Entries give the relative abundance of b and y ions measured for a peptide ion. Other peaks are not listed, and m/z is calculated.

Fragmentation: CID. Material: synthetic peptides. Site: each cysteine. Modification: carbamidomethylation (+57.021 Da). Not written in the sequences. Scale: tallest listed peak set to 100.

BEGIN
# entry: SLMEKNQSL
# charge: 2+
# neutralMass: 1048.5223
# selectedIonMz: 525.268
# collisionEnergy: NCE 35
#M/Z|INTENSITY|ion
201.123|31|b2
219.134|12|y2
332.164|10|b3
347.193|1|y3
359.690|2|y6^2+
416.205|7|b7^2+
425.210|100|y7^2+
459.721|67|b8^2+
461.235|28|y4
481.752|3|y8^2+
589.330|32|y5
703.344|3|b6
718.373|50|y6
831.403|24|b7
849.413|90|y7
918.435|13|b8
END

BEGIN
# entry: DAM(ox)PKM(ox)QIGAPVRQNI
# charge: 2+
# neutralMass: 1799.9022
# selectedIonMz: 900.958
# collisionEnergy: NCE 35
#M/Z|INTENSITY|ion
530.305|18|y4
726.426|91|y6
734.409|100|y13^2+
778.390|9|b14^2+
797.463|18|y7
807.926|27|y14^2+
835.411|27|b15^2+
843.445|100|y15^2+
854.484|64|y8
967.568|18|y9
1075.491|18|b10
1095.627|18|y10
1242.662|27|y11
1467.810|18|y13
END

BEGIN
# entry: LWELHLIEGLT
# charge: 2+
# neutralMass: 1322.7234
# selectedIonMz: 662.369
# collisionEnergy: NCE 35
#M/Z|INTENSITY|ion
233.150|1|y2
300.171|4|b2
419.214|7|y4
429.213|2|b3
517.787|3|b8^2+
532.298|5|y5
542.297|2|b4
546.298|28|b9^2+
602.840|100|b10^2+
605.827|2|y10^2+
645.382|5|y6
679.356|2|b5
782.441|1|y7
792.440|3|b6
895.525|2|y8
905.524|20|b7
1024.567|4|y9
1034.567|15|b8
1091.588|22|b9
1204.672|6|b10
END

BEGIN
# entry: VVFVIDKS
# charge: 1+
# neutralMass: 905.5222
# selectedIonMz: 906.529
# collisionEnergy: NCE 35
#M/Z|INTENSITY|ion
346.213|68|b3
349.172|7|y3
445.281|100|b4
462.256|20|y4
558.365|63|b5
561.324|16|y5
673.392|77|b6
708.393|38|y6
801.487|38|b7
807.461|3|y7
END

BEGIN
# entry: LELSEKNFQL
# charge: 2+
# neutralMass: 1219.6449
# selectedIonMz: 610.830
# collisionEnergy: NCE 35
#M/Z|INTENSITY|ion
243.134|30|b2
260.160|5|y2
356.218|11|b3
389.708|1|y6^2+
407.229|2|y3
443.250|5|b4
481.253|4|b8^2+
489.766|31|y8^2+
521.272|2|y4
545.282|100|b9^2+
554.288|10|y9^2+
572.293|7|b5
649.367|9|y5
700.388|5|b6
778.409|7|y6
814.430|4|b7
865.441|24|y7
961.499|20|b8
978.525|31|y8
1089.557|4|b9
END

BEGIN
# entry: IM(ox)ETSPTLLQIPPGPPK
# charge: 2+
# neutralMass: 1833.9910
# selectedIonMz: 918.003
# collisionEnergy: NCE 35
#M/Z|INTENSITY|ion
341.218|3|y3
390.169|2|b3
398.240|5|y4
473.790|23|y9^2+
491.217|3|b4
495.293|5|y5
530.332|2|y10^2+
578.249|4|b5
592.345|100|y6
672.898|2|y13^2+
675.302|3|b6
705.429|15|y7
723.422|4|y14^2+
776.349|1|b7
833.488|13|y8
861.461|2|y16^2+
889.434|18|b8
946.572|15|y9
1002.518|7|b9
1059.656|5|y10
1130.576|15|b10
1160.704|4|y11
1243.660|55|b11
1257.757|42|y12
1340.713|4|b12
1344.789|10|y13
1445.836|6|y14
1494.787|4|b14
1574.879|7|y15
1688.893|2|b16
END

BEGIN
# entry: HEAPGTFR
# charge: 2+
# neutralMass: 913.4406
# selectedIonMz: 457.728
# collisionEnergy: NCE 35
#M/Z|INTENSITY|ion
175.119|2|y1
267.109|51|b2
289.158|2|y5^2+
338.146|15|b3
435.199|2|b4
480.257|2|y4
577.309|56|y5
593.268|1|b6
648.346|100|y6
740.336|2|b7
777.389|37|y7
END

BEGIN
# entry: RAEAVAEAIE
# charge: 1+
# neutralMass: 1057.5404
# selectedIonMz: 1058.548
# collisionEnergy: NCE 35
#M/Z|INTENSITY|ion
357.188|12|b3
428.225|4|b4
527.294|6|b5
598.331|19|b6
727.373|100|b7
798.410|54|b8
911.495|86|b9
END

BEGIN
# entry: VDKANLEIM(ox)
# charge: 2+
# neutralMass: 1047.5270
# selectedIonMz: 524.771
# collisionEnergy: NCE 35
#M/Z|INTENSITY|ion
166.053|37|y1
215.103|12|b2
279.137|93|y2
343.198|8|b3
385.706|3|b7^2+
408.180|40|y3
414.235|15|b4
417.723|2|y7^2+
442.248|7|b8^2+
475.237|5|y8^2+
635.307|16|y5
641.362|74|b6
706.344|17|y6
770.404|90|b7
834.439|23|y7
883.488|100|b8
949.466|8|y8
END